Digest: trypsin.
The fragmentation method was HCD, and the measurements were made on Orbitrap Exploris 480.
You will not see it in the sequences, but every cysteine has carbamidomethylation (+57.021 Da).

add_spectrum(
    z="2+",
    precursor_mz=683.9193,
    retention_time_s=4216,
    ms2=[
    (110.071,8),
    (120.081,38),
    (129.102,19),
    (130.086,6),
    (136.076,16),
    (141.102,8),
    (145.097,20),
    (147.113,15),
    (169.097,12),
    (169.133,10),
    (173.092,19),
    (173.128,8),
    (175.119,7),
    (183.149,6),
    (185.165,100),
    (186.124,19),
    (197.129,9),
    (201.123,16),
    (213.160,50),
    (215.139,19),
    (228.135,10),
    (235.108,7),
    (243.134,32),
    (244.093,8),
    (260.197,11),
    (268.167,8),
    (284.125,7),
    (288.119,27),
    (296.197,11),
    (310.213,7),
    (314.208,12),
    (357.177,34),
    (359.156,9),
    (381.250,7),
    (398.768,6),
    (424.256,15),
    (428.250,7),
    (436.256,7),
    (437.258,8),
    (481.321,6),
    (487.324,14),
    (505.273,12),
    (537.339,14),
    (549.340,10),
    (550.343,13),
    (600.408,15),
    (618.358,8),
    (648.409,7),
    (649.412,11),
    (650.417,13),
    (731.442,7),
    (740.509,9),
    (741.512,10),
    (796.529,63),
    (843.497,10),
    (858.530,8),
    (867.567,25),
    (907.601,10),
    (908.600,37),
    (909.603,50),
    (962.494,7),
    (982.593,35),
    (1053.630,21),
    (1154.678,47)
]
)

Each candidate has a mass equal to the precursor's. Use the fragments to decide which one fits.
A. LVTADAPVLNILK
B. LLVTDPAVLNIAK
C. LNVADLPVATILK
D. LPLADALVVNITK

The answer is A, LVTADAPVLNILK. Matches among the b and y ions: 12 for A, 1 for B, 3 for C and 1 for D.

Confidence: 99%
Assigned peaks: 129.102 (y_1-H2O), 130.086 (y_1-NH3), 147.113 (y_1), 185.165 (a_2), 213.160 (b_2), 260.197 (y_2), 268.167 (APV internal), 284.125 (DAP internal), 288.119 (TAD internal), 296.197 (b_3-H2O), 310.213 (PVL internal), 314.208 (b_3), 359.156 (TADA internal), 381.250 (APVL internal), 398.768 (y_7(2+)), 424.256 (PVLN internal), 487.324 (y_4), 537.339 (PVLNI internal), 600.408 (y_5), 796.529 (y_7), 867.567 (y_8), 982.593 (y_9), 1053.630 (y_10), 1154.678 (y_11)